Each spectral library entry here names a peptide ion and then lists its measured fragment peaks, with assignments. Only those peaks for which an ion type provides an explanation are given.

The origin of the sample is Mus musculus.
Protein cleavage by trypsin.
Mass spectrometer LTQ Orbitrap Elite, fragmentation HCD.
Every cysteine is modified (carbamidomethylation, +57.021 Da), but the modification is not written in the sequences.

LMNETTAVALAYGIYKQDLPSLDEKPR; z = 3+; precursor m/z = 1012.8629
  {216.10, 10%} [int. NE-CO]
  {217.14, 86%} [a2+]
  {226.08, 15%} [int. NE-H2O]
  {244.09, 38%} [int. NE]
  {245.13, 35%} [b2+]
  {246.09, 18%} [int. MN]
  {272.17, 20%} [y2+]
  {292.17, 9%} [int. YK]
  {327.13, 16%} [int. NET-H2O]
  {345.14, 17%} [int. NET]
  {359.17, 28%} [b3+]
  {400.27, 10%} [y3+]
  {471.26, 15%} [y8++]
  {488.22, 13%} [b4+]
  {529.31, 48%} [y4+]
  {571.25, 10%} [b5-H2O+]
  {644.34, 8%} [y5+]
  {672.30, 10%} [b6-H2O+]
  {794.91, 10%} [y13++]
  {795.42, 12%} [y13++ isotope]
  {879.97, 14%} [y15++]
  {880.47, 18%} [y15++ isotope]
  {941.50, 100%} [y8+]
  {961.50, 26%} [y16++]
  {997.02, 28%} [y17++]
  {1053.56, 35%} [y18++]
  {1054.58, 63%} [y9+]
  {1089.08, 69%} [y19++]
  {1138.62, 55%} [y20++]
  {1169.61, 30%} [y10+]
  {1174.13, 43%} [y21++]
  {1224.65, 58%} [y22++]
  {1266.68, 9%} [y23-NH3++]
  {1275.18, 54%} [y23++]
  {1297.66, 30%} [y11+]
  {1330.70, 8%} [y24-H2O++]
  {1331.18, 9%} [y24-NH3++]
  {1339.71, 9%} [y24++]
  {1340.20, 22%} [y24++ isotope]
  {1388.21, 18%} [y25-NH3++]
  {1396.73, 44%} [y25++]
  {1425.76, 27%} [y12+]
  {1588.83, 32%} [y13+]
  {1758.92, 22%} [y15+]
  {1921.99, 9%} [y16+]
Confidence: firm, 99%

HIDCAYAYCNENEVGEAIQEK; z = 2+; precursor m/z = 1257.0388
  {129.10, 13%} [y1-H2O+]
  {223.16, 100%} [a2+]
  {251.15, 66%} [b2+]
  {258.11, 23%} [int. QE]
  {258.15, 21%} [y2-H2O+]
  {276.16, 16%} [y2+]
  {348.17, 29%} [b3-H2O+]
  {366.18, 23%} [b3+]
  {371.19, 12%} [int. IQE]
  {386.20, 32%} [y3-H2O+]
  {387.19, 47%} [y3-NH3+]
  {404.21, 37%} [y3+]
  {517.30, 28%} [y4+]
  {526.21, 20%} [b4+]
  {569.25, 12%} [a5+]
  {588.34, 42%} [y5+]
  {597.24, 47%} [b5+]
  {717.37, 15%} [y6+]
  {732.31, 24%} [a6+]
  {760.31, 69%} [b6+]
  {774.40, 75%} [y7+]
  {803.35, 15%} [a7+]
  {820.81, 21%} [b13++]
  {831.34, 69%} [b7+]
  {873.47, 36%} [y8+]
  {994.41, 43%} [b8+]
  {1116.54, 21%} [y10+]
  {1154.45, 22%} [b9+]
  {1248.53, 32%} [p-NH3++]
  {1359.62, 15%} [y12+]
  {1397.52, 20%} [b11+]
  {1519.67, 27%} [y13+]
  {1640.60, 23%} [b13+]
  {1682.72, 30%} [y14+]
  {1739.67, 20%} [b14+]
  {1753.76, 21%} [y15+]
  {1916.84, 13%} [y16+]
Confidence: firm, 99%